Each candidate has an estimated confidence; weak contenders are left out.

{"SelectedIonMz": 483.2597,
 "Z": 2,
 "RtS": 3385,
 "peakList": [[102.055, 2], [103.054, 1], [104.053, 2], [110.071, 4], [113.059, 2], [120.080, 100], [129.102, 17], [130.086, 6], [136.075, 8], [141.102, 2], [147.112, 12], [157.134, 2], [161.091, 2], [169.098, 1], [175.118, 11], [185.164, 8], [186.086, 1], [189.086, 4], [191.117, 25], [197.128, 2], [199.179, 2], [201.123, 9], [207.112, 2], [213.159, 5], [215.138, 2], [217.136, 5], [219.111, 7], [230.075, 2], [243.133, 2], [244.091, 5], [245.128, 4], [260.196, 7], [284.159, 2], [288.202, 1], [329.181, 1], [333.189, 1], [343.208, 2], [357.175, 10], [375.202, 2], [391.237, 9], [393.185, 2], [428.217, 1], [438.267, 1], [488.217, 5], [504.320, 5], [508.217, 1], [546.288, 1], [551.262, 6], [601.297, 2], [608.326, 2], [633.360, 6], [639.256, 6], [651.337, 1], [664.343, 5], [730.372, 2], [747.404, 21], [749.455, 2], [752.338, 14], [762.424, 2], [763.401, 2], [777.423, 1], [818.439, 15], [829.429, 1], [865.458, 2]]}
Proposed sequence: FANEIMLK [confident, 99%]
Mods: none
Formula: C44H72N10O12S
Calculated mass: 964.5052 Da
Error: -0.4 ppm
Explained intensity: 68%
Cleavages seen: 7 of 7
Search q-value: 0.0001
Protein: Acyl protein synthase/acyl-CoA reductase RfbN (VC_0251, Q9KV99)
Protein positions: 781-788
Precursor neutral mass: 964.505 Da
Stretches of unproven order: none
Ions assigned: 147.112 [y1]; 260.196 [y2]; 391.237 [y3]; 504.320 [y4]; 633.360 [y5]; 747.404 [y6]; 818.439 [y7]; 219.111 [b2]; 129.102 [y1-H2O]; 130.086 [y1-NH3]; 730.372 [y6-NH3]; 191.117 [a2]; 186.086 [internal-AN]; 215.138 [internal-EI-CO]; 217.136 [internal-IM-CO]; 243.133 [internal-EI]; 244.091 [internal-NE]; 245.128 [internal-IM]; 357.175 [internal-NEI]; 488.217 [internal-NEIM]; 102.055 [E immonium]; 104.053 [M immonium]; 120.080 [F immonium]

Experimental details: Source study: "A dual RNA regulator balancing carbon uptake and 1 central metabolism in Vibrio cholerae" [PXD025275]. Taxon: Vibrio cholerae O1 biovar El Tor str. N16961. Conditions of this sample: material: cell lysate immunoprecipitate; genotype: wild type with SPA-tagged vcdP over-expression plasmid; treatment: anti-FLAG pull-down; medium: LB; time: mid-log phase. The proteins underwent trypsin digestion. The fragmentation method was HCD, and the measurements were made on Q Exactive Plus.